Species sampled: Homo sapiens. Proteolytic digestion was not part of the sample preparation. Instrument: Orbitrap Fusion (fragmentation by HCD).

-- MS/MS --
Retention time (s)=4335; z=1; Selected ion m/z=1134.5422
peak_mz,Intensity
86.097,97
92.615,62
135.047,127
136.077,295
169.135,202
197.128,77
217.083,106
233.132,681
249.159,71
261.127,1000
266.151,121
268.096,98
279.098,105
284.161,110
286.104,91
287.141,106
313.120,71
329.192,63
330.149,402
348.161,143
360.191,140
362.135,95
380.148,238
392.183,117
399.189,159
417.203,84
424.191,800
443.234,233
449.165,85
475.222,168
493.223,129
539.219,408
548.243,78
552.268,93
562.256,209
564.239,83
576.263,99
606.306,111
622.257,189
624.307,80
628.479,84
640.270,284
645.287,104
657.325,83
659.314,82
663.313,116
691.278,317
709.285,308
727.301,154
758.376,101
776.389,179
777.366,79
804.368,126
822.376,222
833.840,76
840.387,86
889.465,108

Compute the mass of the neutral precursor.
From (m/z − 1.00728) × 1 we get 1133.535 Da.

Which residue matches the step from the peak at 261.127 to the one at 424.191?
The residue mass of tyrosine (Y) is 163.063, which matches the gap of 163.064.

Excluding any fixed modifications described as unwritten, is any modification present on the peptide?
Yes, it is modified: oxidation on M1.

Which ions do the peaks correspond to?
261.127 (b2) | 424.191 (b3) | 233.132 (a2) | 539.219 (b4) | 709.285 (b6-18) | 136.077 (Imm-Y) | 640.270 (b5) | 380.148 (int. YDT) | 822.376 (b7-18) | 622.257 (b5-18) | 776.389 (b7-64) | 475.222 (b4-64) | 727.301 (b6) | 360.191 (b3-64) | 392.183 (int. LYD) | 889.465 (b8-64) | 217.083 (int. DT) | 279.098 (int. YD) | 86.097 (Imm-L/I) | 362.135 (int. YDT-18) | 840.387 (b7) | 417.203 (int. DTSI) | 197.128 (b2-64)

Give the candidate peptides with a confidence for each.
M(ox)LYDTSILY
Reliability: 99%

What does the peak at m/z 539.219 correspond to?
The m/z 539.219 peak is b4, meaning the first 4 residues (MLYD), charge 1+.

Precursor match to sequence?
theoretical_mz=1134.5387; error=+3.0 ppm.

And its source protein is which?
Exosome complex component RRP4 (EXOSC2, Q13868), residues 250 to 258.